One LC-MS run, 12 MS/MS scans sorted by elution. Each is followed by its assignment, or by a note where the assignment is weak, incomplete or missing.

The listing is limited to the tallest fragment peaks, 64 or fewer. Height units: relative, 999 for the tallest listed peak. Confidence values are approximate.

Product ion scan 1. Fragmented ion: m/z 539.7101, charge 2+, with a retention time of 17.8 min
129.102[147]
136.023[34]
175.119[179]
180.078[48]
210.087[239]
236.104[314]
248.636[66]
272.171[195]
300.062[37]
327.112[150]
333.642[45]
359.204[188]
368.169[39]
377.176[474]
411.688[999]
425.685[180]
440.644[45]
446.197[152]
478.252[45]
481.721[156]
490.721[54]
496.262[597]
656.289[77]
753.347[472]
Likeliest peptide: ASS[+79.9663]PC[+57.0215]HSPR
Match probability: 98%
Other candidates: nothing close
Fragment matches:
129.102[147] [?]
136.023[34] [?]
175.119[179] [y1]
180.078[48] [?]
210.087[239] [?]
236.104[314] [?]
248.636[66] [y4^2]
272.171[195] [y2]
300.062[37] [?]
327.112[150] [?]
333.642[45] [?]
359.204[188] [y3]
368.169[39] [y6-18^2]
377.176[474] [y6^2]
411.688[999] [y7-98^2]
425.685[180] [?]
440.644[45] [?]
446.197[152] [?]
478.252[45] [y4-18]
481.721[156] [?]
490.721[54] [parent-98^2]
496.262[597] [y4]
656.289[77] [y5]
753.347[472] [y6]

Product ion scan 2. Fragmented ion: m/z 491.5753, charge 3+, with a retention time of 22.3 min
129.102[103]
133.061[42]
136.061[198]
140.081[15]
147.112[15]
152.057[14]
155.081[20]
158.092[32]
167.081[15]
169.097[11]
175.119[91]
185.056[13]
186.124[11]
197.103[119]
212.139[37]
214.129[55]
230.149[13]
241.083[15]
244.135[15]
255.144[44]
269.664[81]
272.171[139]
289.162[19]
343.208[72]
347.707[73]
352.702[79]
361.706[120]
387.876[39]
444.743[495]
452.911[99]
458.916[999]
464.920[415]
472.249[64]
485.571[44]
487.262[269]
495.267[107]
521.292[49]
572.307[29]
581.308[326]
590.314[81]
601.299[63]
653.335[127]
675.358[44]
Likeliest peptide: GRPARPSPS[+79.9663]PTGGR
Match probability: 95%
Other candidates: nothing close
Fragment matches:
129.102[103] [?]
133.061[42] [?]
136.061[198] [?]
140.081[15] [?]
147.112[15] [?]
152.057[14] [?]
155.081[20] [?]
158.092[32] [y1-17]
167.081[15] [?]
169.097[11] [internal PA]
175.119[91] [y1]
185.056[13] [?]
186.124[11] [?]
197.103[119] [b2-17]
212.139[37] [?]
214.129[55] [b2]
230.149[13] [?]
241.083[15] [?]
244.135[15] [y5^2]
255.144[44] [?]
269.664[81] [b5^2]
272.171[139] [?]
289.162[19] [y3]
343.208[72] [?]
347.707[73] [?]
352.702[79] [b7-18^2]
361.706[120] [b7^2]
387.876[39] [?]
444.743[495] [b9-98^2]
452.911[99] [?]
458.916[999] [parent-98^3]
464.920[415] [?]
472.249[64] [?]
485.571[44] [parent-18^3]
487.262[269] [y5]
495.267[107] [?]
521.292[49] [b5-17]
572.307[29] [b12-98^2]
581.308[326] [y12-98^2]
590.314[81] [?]
601.299[63] [?]
653.335[127] [y7-98]
675.358[44] [?]

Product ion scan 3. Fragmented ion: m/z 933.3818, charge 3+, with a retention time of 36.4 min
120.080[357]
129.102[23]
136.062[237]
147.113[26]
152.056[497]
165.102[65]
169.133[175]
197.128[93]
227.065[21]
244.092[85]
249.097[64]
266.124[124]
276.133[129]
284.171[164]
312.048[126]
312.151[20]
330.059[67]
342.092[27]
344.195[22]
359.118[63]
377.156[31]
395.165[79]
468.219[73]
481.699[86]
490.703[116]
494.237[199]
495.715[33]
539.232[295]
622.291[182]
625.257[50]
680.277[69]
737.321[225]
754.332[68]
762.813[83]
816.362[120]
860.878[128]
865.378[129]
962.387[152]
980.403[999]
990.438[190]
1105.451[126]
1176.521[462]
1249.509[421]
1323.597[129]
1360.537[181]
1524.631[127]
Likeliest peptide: HQEVQDQDPVFQGSDSSGYQS[+79.9663]DHK
Match probability: 95%
Other candidates: nothing close
Fragment matches:
120.080[357] [Imm-F]
129.102[23] [y1-18]
136.062[237] [?]
147.113[26] [y1]
152.056[497] [?]
165.102[65] [?]
169.133[175] [internal PV-28]
197.128[93] [internal PV]
227.065[21] [?]
244.092[85] [internal QD]
249.097[64] [b2-17]
266.124[124] [b2]
276.133[129] [internal FQ]
284.171[164] [y2]
312.048[126] [?]
312.151[20] [?]
330.059[67] [?]
342.092[27] [?]
344.195[22] [internal PVF]
359.118[63] [internal DQD]
377.156[31] [b3-18]
395.165[79] [b3]
468.219[73] [y4-98]
481.699[86] [b8-18^2]
490.703[116] [b8^2]
494.237[199] [b4]
495.715[33] [y9-98^2]
539.232[295] [b9^2]
622.291[182] [b5]
625.257[50] [y12-98^2]
680.277[69] [?]
737.321[225] [b6]
754.332[68] [?]
762.813[83] [y14-98^2]
816.362[120] [y7-98]
860.878[128] [y16-98^2]
865.378[129] [b7]
962.387[152] [b8-18]
980.403[999] [b8]
990.438[190] [y9-98]
1105.451[126] [y10-98]
1176.521[462] [b10]
1249.509[421] [y12-98]
1323.597[129] [b11]
1360.537[181] [?]
1524.631[127] [y14-98]

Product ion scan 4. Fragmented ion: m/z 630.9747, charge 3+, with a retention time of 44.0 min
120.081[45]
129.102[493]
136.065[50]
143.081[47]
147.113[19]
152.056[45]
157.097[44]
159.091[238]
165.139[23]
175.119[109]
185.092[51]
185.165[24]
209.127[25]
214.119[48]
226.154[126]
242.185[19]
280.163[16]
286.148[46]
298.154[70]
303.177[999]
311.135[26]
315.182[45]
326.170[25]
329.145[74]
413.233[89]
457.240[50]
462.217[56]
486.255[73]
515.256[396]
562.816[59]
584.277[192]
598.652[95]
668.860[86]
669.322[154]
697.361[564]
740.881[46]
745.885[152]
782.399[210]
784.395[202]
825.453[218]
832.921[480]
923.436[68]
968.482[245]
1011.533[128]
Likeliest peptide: KPSGSPDLWKLS[+79.9663]PDQR
Match probability: 99%
Other candidates: nothing close
Fragment matches:
120.081[45] [?]
129.102[493] [?]
136.065[50] [?]
143.081[47] [?]
147.113[19] [?]
152.056[45] [?]
157.097[44] [b3^2]
159.091[238] [Imm-W]
165.139[23] [?]
175.119[109] [y1]
185.092[51] [internal PS]
185.165[24] [?]
209.127[25] [b2-17]
214.119[48] [?]
226.154[126] [b2]
242.185[19] [internal KL]
280.163[16] [?]
286.148[46] [y2-17]
298.154[70] [?]
303.177[999] [y2]
311.135[26] [?]
315.182[45] [internal WK]
326.170[25] [internal PDL]
329.145[74] [internal PSGS]
413.233[89] [y7-98^2]
457.240[50] [b5]
462.217[56] [y7^2]
486.255[73] [?]
515.256[396] [y4]
562.816[59] [y9-98^2]
584.277[192] [y5-98]
598.652[95] [?]
668.860[86] [?]
669.322[154] [b7]
697.361[564] [y6-98]
740.881[46] [y13-98^2]
745.885[152] [b14-98^2]
782.399[210] [b8]
784.395[202] [y14-98^2]
825.453[218] [y7-98]
832.921[480] [y15-98^2]
923.436[68] [y7]
968.482[245] [b9]
1011.533[128] [y8-98]

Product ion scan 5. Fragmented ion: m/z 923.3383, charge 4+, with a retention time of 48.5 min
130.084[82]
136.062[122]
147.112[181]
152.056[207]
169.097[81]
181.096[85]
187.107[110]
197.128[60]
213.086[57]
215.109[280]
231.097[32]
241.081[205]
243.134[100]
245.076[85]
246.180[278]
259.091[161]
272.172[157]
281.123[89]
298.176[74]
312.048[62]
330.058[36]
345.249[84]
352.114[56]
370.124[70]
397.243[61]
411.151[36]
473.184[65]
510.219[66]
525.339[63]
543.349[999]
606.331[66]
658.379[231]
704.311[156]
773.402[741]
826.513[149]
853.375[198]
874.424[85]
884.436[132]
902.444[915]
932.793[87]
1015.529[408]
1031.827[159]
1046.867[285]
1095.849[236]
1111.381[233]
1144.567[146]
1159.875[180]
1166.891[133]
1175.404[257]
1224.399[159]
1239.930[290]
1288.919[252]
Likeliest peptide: VDEEDS[+79.9663]DEESHHDEMS[+79.9663]EQEEELEDDPTVVK
Match probability: 35%
Other candidates: VDEEDSDEES[+79.9663]HHDEMS[+79.9663]EQEEELEDDPTVVK (35%); VDEEDS[+79.9663]DEES[+79.9663]HHDEMSEQEEELEDDPTVVK (20%)
The site of the modification is ambiguous.
Fragment matches under the best match:
130.084[82] [y1-17]
136.062[122] [?]
147.112[181] [y1]
152.056[207] [?]
169.097[81] [?]
181.096[85] [?]
187.107[110] [a2]
197.128[60] [?]
213.086[57] [internal DP]
215.109[280] [?]
231.097[32] [internal EE-28]
241.081[205] [internal EE-18]
243.134[100] [internal EL]
245.076[85] [internal DE]
246.180[278] [y2]
259.091[161] [internal EE]
272.172[157] [?]
281.123[89] [?]
298.176[74] [internal PTV]
312.048[62] [?]
330.058[36] [?]
345.249[84] [y3]
352.114[56] [?]
370.124[70] [?]
397.243[61] [internal PTVV]
411.151[36] [?]
473.184[65] [b4]
510.219[66] [?]
525.339[63] [y5-18]
543.349[999] [y5]
606.331[66] [?]
658.379[231] [y6]
704.311[156] [?]
773.402[741] [y7]
826.513[149] [?]
853.375[198] [?]
874.424[85] [?]
884.436[132] [y8-18]
902.444[915] [y8]
932.793[87] [b15^2]
1015.529[408] [y9]
1031.827[159] [b17-98^2]
1046.867[285] [?]
1095.849[236] [b18-98^2]
1111.381[233] [?]
1144.567[146] [y10]
1159.875[180] [?]
1166.891[133] [?]
1175.404[257] [?]
1224.399[159] [?]
1239.930[290] [?]
1288.919[252] [?]

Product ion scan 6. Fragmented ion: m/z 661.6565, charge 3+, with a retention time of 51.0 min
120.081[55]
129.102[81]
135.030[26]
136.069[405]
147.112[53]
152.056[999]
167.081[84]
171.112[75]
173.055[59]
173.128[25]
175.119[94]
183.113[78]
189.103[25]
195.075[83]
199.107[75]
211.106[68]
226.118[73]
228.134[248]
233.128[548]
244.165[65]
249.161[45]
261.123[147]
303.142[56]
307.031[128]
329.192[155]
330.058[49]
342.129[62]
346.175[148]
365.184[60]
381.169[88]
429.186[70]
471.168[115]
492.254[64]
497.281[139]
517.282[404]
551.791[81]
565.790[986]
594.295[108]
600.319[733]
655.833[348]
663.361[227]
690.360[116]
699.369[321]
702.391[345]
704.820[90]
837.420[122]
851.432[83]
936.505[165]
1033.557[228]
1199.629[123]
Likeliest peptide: LNPYPTPS[+79.9663]PPHPLYPGR
Match probability: 99%
Other candidates: nothing close
Fragment matches:
120.081[55] [?]
129.102[81] [?]
135.030[26] [?]
136.069[405] [?]
147.112[53] [?]
152.056[999] [?]
167.081[84] [?]
171.112[75] [?]
173.055[59] [?]
173.128[25] [?]
175.119[94] [y1]
183.113[78] [?]
189.103[25] [?]
195.075[83] [?]
199.107[75] [?]
211.106[68] [b2-17]
226.118[73] [?]
228.134[248] [b2]
233.128[548] [?]
244.165[65] [?]
249.161[45] [?]
261.123[147] [?]
303.142[56] [?]
307.031[128] [?]
329.192[155] [y3]
330.058[49] [?]
342.129[62] [?]
346.175[148] [?]
365.184[60] [?]
381.169[88] [?]
429.186[70] [?]
471.168[115] [?]
492.254[64] [y4]
497.281[139] [?]
517.282[404] [y9^2]
551.791[81] [y10-98^2]
565.790[986] [?]
594.295[108] [?]
600.319[733] [y11-98^2]
655.833[348] [?]
663.361[227] [?]
690.360[116] [?]
699.369[321] [y13-98^2]
702.391[345] [y6]
704.820[90] [?]
837.420[122] [?]
851.432[83] [?]
936.505[165] [y8]
1033.557[228] [y9]
1199.629[123] [y11-98]

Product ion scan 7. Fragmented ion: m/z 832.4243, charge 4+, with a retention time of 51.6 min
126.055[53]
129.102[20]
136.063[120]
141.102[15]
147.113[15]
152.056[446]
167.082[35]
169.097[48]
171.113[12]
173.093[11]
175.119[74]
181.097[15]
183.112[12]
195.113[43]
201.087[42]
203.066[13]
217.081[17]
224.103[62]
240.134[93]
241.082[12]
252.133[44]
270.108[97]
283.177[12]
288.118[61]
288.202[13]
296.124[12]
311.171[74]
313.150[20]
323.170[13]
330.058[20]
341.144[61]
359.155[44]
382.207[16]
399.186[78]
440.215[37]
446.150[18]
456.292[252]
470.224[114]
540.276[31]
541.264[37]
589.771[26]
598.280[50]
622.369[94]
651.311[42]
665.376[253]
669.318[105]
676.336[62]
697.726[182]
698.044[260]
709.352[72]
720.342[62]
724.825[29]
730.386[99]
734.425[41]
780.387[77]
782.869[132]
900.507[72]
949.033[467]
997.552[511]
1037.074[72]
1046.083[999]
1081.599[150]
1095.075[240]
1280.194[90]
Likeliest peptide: ESAAPAAAPTAEAPPPSVVTRPEPQALPS[+79.9663]PAIR
Match probability: 90%
Other candidates: nothing close
Fragment matches:
126.055[53] [?]
129.102[20] [?]
136.063[120] [?]
141.102[15] [internal AP-28]
147.113[15] [?]
152.056[446] [?]
167.082[35] [?]
169.097[48] [internal AP]
171.113[12] [?]
173.093[11] [internal TA]
175.119[74] [y1]
181.097[15] [?]
183.112[12] [?]
195.113[43] [internal PP]
201.087[42] [internal AE]
203.066[13] [?]
217.081[17] [b2]
224.103[62] [?]
240.134[93] [internal AAP]
241.082[12] [?]
252.133[44] [?]
270.108[97] [b3-18]
283.177[12] [?]
288.118[61] [b3]
288.202[13] [y2]
296.124[12] [?]
311.171[74] [internal AAPA]
313.150[20] [?]
323.170[13] [?]
330.058[20] [?]
341.144[61] [b4-18]
359.155[44] [b4]
382.207[16] [?]
399.186[78] [internal PTAE]
440.215[37] [?]
446.150[18] [?]
456.292[252] [y4]
470.224[114] [internal PTAEA]
540.276[31] [?]
541.264[37] [?]
589.771[26] [?]
598.280[50] [b7]
622.369[94] [y6-98]
651.311[42] [b8-18]
665.376[253] [?]
669.318[105] [b8]
676.336[62] [?]
697.726[182] [?]
698.044[260] [?]
709.352[72] [?]
720.342[62] [y6]
724.825[29] [?]
730.386[99] [y20^3]
734.425[41] [?]
780.387[77] [?]
782.869[132] [?]
900.507[72] [y17-98^2]
949.033[467] [y18-98^2]
997.552[511] [y19-98^2]
1037.074[72] [?]
1046.083[999] [y20-98^2]
1081.599[150] [y21-98^2]
1095.075[240] [y20^2]
1280.194[90] [?]

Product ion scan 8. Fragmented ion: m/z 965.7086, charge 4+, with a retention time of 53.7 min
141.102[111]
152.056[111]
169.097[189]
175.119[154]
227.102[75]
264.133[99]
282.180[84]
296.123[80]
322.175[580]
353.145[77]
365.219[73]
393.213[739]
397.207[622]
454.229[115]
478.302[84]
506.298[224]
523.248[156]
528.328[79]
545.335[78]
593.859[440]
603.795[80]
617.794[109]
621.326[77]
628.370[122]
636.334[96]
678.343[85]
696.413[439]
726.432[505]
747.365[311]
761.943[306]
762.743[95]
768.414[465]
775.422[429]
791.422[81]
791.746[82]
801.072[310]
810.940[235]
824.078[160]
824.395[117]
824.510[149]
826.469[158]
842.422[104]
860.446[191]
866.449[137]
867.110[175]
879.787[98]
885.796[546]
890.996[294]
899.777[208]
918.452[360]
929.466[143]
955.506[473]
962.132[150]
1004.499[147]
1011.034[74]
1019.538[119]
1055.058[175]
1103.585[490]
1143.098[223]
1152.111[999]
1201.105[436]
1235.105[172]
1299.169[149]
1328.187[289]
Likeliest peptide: [-17.0265]-QLPALDGSLMGPES[+79.9663]PPAQEEEAPVS[+79.9663]PHKKPAPQKR
Match probability: 55%
Other candidates: [-17.0265]-QLPALDGS[+79.9663]LMGPESPPAQEEEAPVS[+79.9663]PHKKPAPQKR (45%)
The site of the modification is ambiguous.
Fragment matches under the best match:
141.102[111] [internal PA-28]
152.056[111] [?]
169.097[189] [internal PA]
175.119[154] [y1]
227.102[75] [internal PE]
264.133[99] [?]
282.180[84] [internal LPA]
296.123[80] [?]
322.175[580] [b3]
353.145[77] [?]
365.219[73] [a4]
393.213[739] [b4]
397.207[622] [internal PALD]
454.229[115] [internal PALDG]
478.302[84] [a5]
506.298[224] [b5]
523.248[156] [internal PPAQE]
528.328[79] [y4]
545.335[78] [y9^2]
593.859[440] [y10^2]
603.795[80] [?]
617.794[109] [?]
621.326[77] [b6]
628.370[122] [y11-98^2]
636.334[96] [?]
678.343[85] [b7]
696.413[439] [y6]
726.432[505] [y13-98^2]
747.365[311] [b8-18]
761.943[306] [?]
762.743[95] [?]
768.414[465] [?]
775.422[429] [y13^2]
791.422[81] [?]
791.746[82] [?]
801.072[310] [y21^3]
810.940[235] [y14^2]
824.078[160] [?]
824.395[117] [?]
824.510[149] [y7]
826.469[158] [y15-98^2]
842.422[104] [?]
860.446[191] [b9-18]
866.449[137] [y15-18^2]
867.110[175] [?]
879.787[98] [?]
885.796[546] [?]
890.996[294] [y16-98^2]
899.777[208] [?]
918.452[360] [?]
929.466[143] [?]
955.506[473] [y17-98^2]
962.132[150] [?]
1004.499[147] [y17^2]
1011.034[74] [?]
1019.538[119] [y18-98^2]
1055.058[175] [y19-98^2]
1103.585[490] [y20-98^2]
1143.098[223] [?]
1152.111[999] [y21-98^2]
1201.105[436] [y21^2]
1235.105[172] [?]
1299.169[149] [?]
1328.187[289] [?]

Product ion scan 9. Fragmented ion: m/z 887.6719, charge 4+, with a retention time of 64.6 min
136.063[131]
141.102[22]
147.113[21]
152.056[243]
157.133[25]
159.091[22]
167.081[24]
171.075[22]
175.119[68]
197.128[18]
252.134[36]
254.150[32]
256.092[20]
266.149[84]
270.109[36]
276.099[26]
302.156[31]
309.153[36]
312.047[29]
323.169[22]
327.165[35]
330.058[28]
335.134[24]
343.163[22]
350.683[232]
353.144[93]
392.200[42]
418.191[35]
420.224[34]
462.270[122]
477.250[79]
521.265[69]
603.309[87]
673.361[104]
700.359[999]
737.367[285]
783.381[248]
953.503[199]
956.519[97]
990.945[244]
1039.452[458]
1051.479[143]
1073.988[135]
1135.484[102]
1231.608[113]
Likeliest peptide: GAM[+15.9949]PPAPVPAGTPAPPGPATMMPDGTLGLT[+79.9663]PPTTER
Match probability: 60%
Other candidates: another sequence or form (40%)
Fragment matches:
136.063[131] [?]
141.102[22] [?]
147.113[21] [?]
152.056[243] [?]
157.133[25] [?]
159.091[22] [?]
167.081[24] [?]
171.075[22] [?]
175.119[68] [y1]
197.128[18] [internal PV]
252.134[36] [internal PPG]
254.150[32] [?]
256.092[20] [?]
266.149[84] [internal PPA]
270.109[36] [internal PDG]
276.099[26] [b3]
302.156[31] [y5^2]
309.153[36] [b4-64]
312.047[29] [?]
323.169[22] [internal APPG]
327.165[35] [internal PAGT]
330.058[28] [?]
335.134[24] [?]
343.163[22] [?]
350.683[232] [y6^2]
353.144[93] [?]
392.200[42] [y7-98^2]
418.191[35] [?]
420.224[34] [internal PAPPG]
462.270[122] [internal PPAPV]
477.250[79] [y9-98^2]
521.265[69] [?]
603.309[87] [y5]
673.361[104] [b8-64]
700.359[999] [y6]
737.367[285] [b8]
783.381[248] [?]
953.503[199] [y9-98]
956.519[97] [?]
990.945[244] [?]
1039.452[458] [?]
1051.479[143] [y9]
1073.988[135] [?]
1135.484[102] [?]
1231.608[113] [b14]

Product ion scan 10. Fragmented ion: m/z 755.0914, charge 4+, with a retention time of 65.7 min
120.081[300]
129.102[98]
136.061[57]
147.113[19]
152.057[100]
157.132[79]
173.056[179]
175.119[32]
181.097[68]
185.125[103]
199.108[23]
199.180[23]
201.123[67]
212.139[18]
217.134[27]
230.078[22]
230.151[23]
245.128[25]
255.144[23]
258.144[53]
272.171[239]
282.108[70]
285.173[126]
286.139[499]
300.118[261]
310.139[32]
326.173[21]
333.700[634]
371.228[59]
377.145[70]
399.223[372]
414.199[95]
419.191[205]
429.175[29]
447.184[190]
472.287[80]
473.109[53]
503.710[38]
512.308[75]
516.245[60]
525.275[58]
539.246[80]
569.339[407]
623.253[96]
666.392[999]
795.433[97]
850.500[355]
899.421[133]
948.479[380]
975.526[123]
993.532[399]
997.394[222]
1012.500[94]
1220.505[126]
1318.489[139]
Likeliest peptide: KTS[+79.9663]FDQDSDVDIFPSDFPTEPPSLPR
Match probability: 60%
Other candidates: KTSFDQDS[+79.9663]DVDIFPSDFPTEPPSLPR (20%); KT[+79.9663]SFDQDSDVDIFPSDFPTEPPSLPR (10%)
The site of the modification is ambiguous.
Fragment matches under the best match:
120.081[300] [Imm-F]
129.102[98] [?]
136.061[57] [?]
147.113[19] [?]
152.057[100] [?]
157.132[79] [?]
173.056[179] [?]
175.119[32] [y1]
181.097[68] [internal PT-18]
185.125[103] [?]
199.108[23] [internal PT]
199.180[23] [?]
201.123[67] [internal SL]
212.139[18] [b2-18]
217.134[27] [internal FP-28]
230.078[22] [?]
230.151[23] [b2]
245.128[25] [internal FP]
255.144[23] [y2-17]
258.144[53] [?]
272.171[239] [y2]
282.108[70] [internal PSD-18]
285.173[126] [y5^2]
286.139[499] [?]
300.118[261] [internal PSD]
310.139[32] [?]
326.173[21] [?]
333.700[634] [y6^2]
371.228[59] [?]
377.145[70] [?]
399.223[372] [?]
414.199[95] [?]
419.191[205] [?]
429.175[29] [?]
447.184[190] [internal FPSD]
472.287[80] [y4]
473.109[53] [?]
503.710[38] [b9-98^2]
512.308[75] [?]
516.245[60] [?]
525.275[58] [?]
539.246[80] [?]
569.339[407] [y5]
623.253[96] [?]
666.392[999] [y6]
795.433[97] [y7]
850.500[355] [?]
899.421[133] [?]
948.479[380] [y17-18^2]
975.526[123] [y9-18]
993.532[399] [y9]
997.394[222] [?]
1012.500[94] [?]
1220.505[126] [b11-98]
1318.489[139] [b11]

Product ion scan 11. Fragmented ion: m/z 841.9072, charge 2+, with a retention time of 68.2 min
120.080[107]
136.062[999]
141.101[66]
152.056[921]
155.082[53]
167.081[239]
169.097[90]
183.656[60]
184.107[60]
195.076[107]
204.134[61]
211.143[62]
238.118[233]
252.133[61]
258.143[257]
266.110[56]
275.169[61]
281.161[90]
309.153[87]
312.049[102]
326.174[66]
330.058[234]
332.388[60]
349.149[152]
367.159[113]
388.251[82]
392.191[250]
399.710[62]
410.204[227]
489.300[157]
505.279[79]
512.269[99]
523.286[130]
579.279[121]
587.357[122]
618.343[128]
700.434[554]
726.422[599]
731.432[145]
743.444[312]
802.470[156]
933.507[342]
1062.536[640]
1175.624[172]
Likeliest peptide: AS[+79.9663]PATIEMAIETLQK
Match probability: 95%
Other candidates: nothing close
Fragment matches:
120.080[107] [?]
136.062[999] [?]
141.101[66] [?]
152.056[921] [?]
155.082[53] [?]
167.081[239] [?]
169.097[90] [?]
183.656[60] [?]
184.107[60] [?]
195.076[107] [?]
204.134[61] [?]
211.143[62] [?]
238.118[233] [b3-98]
252.133[61] [?]
258.143[257] [y2-17]
266.110[56] [?]
275.169[61] [y2]
281.161[90] [?]
309.153[87] [b4-98]
312.049[102] [?]
326.174[66] [?]
330.058[234] [?]
332.388[60] [?]
349.149[152] [?]
367.159[113] [?]
388.251[82] [y3]
392.191[250] [?]
399.710[62] [?]
410.204[227] [b5-98]
489.300[157] [y4]
505.279[79] [?]
512.269[99] [internal PATIE]
523.286[130] [b6-98]
579.279[121] [?]
587.357[122] [?]
618.343[128] [y5]
700.434[554] [?]
726.422[599] [?]
731.432[145] [y6]
743.444[312] [?]
802.470[156] [y7]
933.507[342] [y8]
1062.536[640] [y9]
1175.624[172] [y10]

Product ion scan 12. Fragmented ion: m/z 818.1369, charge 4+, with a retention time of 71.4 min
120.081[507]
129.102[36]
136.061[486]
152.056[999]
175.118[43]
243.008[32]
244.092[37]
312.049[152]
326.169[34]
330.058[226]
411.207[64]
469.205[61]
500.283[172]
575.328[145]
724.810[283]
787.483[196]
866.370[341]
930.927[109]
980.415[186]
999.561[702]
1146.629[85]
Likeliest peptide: ARNS[+79.9663]PDLDRVEDPADSASFFPDLVWTLR
Match probability: 90%
Other candidates: nothing close
Fragment matches:
120.081[507] [Imm-F]
129.102[36] [?]
136.061[486] [?]
152.056[999] [?]
175.118[43] [y1]
243.008[32] [?]
244.092[37] [?]
312.049[152] [?]
326.169[34] [internal PDL]
330.058[226] [?]
411.207[64] [b4-98]
469.205[61] [?]
500.283[172] [y8^2]
575.328[145] [y4]
724.810[283] [b12^2]
787.483[196] [y6]
866.370[341] [b15^2]
930.927[109] [?]
980.415[186] [b18-17^2]
999.561[702] [y8]
1146.629[85] [y9]

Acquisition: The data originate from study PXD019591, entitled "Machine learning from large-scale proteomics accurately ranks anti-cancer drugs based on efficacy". Organism: Homo sapiens. Digestion of the proteins employed trypsin. Instrument = Q Exactive Plus.